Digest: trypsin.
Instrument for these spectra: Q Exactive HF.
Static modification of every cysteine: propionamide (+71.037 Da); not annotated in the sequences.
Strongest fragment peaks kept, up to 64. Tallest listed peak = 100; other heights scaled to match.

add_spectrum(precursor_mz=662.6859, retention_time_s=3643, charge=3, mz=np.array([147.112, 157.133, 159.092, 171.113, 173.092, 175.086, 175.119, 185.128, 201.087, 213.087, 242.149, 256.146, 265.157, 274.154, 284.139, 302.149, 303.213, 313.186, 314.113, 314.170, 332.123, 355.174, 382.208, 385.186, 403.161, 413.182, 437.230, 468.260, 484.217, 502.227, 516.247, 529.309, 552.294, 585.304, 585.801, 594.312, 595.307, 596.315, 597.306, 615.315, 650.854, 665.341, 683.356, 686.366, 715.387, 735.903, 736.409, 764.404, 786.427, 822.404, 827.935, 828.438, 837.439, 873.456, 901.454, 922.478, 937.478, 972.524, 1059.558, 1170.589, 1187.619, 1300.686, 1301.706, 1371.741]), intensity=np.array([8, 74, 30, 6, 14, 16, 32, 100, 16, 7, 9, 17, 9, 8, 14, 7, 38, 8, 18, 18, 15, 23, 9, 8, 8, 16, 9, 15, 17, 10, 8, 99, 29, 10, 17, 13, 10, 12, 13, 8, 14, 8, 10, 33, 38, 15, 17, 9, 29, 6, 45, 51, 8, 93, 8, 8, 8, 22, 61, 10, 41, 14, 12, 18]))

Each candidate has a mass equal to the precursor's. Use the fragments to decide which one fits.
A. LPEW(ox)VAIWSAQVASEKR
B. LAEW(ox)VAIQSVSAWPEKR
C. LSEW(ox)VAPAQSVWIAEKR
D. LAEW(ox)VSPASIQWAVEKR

Option B: LAEW(ox)VAIQSVSAWPEKR. Matched ions (b and y): 2 for A, 22 for B, 2 for C and 10 for D.

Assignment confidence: probable
Assigned peaks:
b2	185.128
y4	529.309
y7	873.456
a2	157.133
y9	1059.558
y14-NH3²⁺	828.438
y14-H2O²⁺	827.935
y10	1187.619
y5	715.387
y2	303.213
y12²⁺	686.366
y1	175.119
immonium W	159.092
y6	786.427
internal AWP	355.174
y8	972.524
b3	314.170
y12	1371.741
internal EW(ox)-H2O	314.113
y13²⁺ isotope	736.409
y10-NH3²⁺	585.801
internal AWPE	484.217
internal WP-CO	256.146
internal WPE	413.182
internal AE	201.087
y13²⁺	735.903
internal EW(ox)	332.123
y11	1300.686
internal AE-CO	173.092
internal WP	284.139
y11²⁺	650.854
y10²⁺	594.312
b5-H2O	597.306
y10-H2O²⁺	585.304
y10-NH3	1170.589
internal AEW(ox)V	502.227
y7²⁺	437.230
internal IQ	242.149
y4²⁺	265.157
internal AIQ	313.186
b4	516.247
y15²⁺	901.454
b5	615.315
internal W(ox)V-CO	274.154
internal AEW(ox)	403.161
internal W(ox)V	302.149
internal VA	171.113